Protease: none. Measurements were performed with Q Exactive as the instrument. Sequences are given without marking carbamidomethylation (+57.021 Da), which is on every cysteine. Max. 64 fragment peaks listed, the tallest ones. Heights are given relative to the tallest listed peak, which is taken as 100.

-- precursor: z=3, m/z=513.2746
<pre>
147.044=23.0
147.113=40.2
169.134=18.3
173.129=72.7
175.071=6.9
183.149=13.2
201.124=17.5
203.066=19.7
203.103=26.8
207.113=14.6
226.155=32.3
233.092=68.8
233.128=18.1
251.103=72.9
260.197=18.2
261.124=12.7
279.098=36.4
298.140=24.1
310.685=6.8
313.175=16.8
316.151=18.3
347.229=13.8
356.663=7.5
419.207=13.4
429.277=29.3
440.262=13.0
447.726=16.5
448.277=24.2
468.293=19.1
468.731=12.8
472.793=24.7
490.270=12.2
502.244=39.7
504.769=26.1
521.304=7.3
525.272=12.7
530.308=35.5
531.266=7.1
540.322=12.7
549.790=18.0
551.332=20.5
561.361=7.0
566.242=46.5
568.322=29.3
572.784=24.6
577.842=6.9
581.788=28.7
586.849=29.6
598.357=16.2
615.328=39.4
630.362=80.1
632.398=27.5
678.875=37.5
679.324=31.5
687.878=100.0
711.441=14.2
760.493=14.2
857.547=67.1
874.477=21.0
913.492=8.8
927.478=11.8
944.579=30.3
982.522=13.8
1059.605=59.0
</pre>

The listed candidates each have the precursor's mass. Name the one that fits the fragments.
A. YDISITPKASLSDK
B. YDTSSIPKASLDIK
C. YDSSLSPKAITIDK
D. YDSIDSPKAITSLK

Answer: D

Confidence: 99%
Annotation: 147.11 y1 | 173.13 int(SI-CO) | 175.07 int(DS-CO) | 201.12 int(SI) | 203.07 int(DS) | 226.16 int(PK) | 251.10 a2 | 260.20 y2 | 279.10 b2 | 298.14 int(DSI-H2O) | 316.15 int(DSI) | 347.23 y3 | 429.28 y8^2+ | 448.28 y4 | 472.79 y9^2+ | 521.30 y10-H2O^2+ | 530.31 y10^2+ | 561.36 y5 | 577.84 y11-H2O^2+ | 586.85 y11^2+ | 598.36 int(PKAITS) | 630.36 y12^2+ | 632.40 y6 | 678.88 y13-H2O^2+ | 687.88 y13^2+ | 760.49 y7 | 857.55 y8 | 944.58 y9 | 1059.61 y10